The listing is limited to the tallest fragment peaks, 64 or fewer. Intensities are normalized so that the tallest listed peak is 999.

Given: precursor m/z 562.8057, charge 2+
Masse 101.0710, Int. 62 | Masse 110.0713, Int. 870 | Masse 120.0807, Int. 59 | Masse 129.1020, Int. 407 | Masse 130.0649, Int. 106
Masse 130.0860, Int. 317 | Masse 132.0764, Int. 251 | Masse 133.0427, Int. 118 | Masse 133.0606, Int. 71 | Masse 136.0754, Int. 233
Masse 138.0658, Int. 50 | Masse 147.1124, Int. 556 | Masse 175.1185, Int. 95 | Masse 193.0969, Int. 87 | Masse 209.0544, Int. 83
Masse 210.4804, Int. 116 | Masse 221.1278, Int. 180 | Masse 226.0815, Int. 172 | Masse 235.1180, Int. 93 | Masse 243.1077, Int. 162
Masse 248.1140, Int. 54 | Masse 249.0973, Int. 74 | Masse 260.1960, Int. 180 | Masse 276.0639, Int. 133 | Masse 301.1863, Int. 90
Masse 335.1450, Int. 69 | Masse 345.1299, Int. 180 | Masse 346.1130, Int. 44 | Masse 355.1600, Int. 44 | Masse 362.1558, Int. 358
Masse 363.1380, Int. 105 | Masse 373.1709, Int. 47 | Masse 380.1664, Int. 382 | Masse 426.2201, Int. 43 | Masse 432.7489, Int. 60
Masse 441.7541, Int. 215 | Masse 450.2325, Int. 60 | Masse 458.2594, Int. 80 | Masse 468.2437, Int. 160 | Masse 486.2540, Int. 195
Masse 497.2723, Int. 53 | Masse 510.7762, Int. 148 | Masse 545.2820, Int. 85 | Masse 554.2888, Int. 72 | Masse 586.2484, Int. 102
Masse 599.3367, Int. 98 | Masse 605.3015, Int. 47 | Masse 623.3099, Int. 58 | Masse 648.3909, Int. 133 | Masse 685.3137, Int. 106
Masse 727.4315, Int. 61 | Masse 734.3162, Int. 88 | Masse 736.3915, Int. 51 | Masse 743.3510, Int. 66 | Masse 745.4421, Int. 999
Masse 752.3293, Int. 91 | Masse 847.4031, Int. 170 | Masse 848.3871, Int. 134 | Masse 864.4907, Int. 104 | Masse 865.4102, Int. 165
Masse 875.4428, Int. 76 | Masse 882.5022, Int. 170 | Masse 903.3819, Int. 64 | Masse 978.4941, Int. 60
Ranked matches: {"NQHPSTSLIK": "secure"}
PTMs: none; Molecular formula: C48H81N15O16; Theoretical neutral mass: 1123.5986 Da; Precursor error: -1.5 ppm; Explained intensity: 67%; Precursor neutral mass: 1123.597 Da
Labelled peaks:
  101.0710 immonium Q
  110.0713 immonium H
  129.1020 y_1-H2O
  130.0860 y_1-NH3
  147.1124 y_1
  226.0815 b_2-NH3
  235.1180 internal HP
  243.1077 b_2
  260.1960 y_2
  362.1558 b_3-H2O
  363.1380 b_3-NH3
  373.1709 internal PSTS
  380.1664 b_3
  432.7489 y_8-H2O 2+
  441.7541 y_8 2+
  486.2540 internal PSTSL
  497.2723 y_9-NH3 2+
  554.2888 parent-NH3 2+
  599.3367 internal PSTSLI
  648.3909 y_6
  727.4315 y_7-H2O
  734.3162 b_7-H2O
  745.4421 y_7
  752.3293 b_7
  847.4031 b_8-H2O
  848.3871 b_8-NH3
  864.4907 y_8-H2O
  865.4102 b_8
  882.5022 y_8
  978.4941 b_9

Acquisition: The specimen is from Actinia fragacea. The sample: material: nematocysts; extract: SDT buffer protein extract, trypsin digest. Cleaved with trypsin. What were the spectra measured on? Q Exactive HF.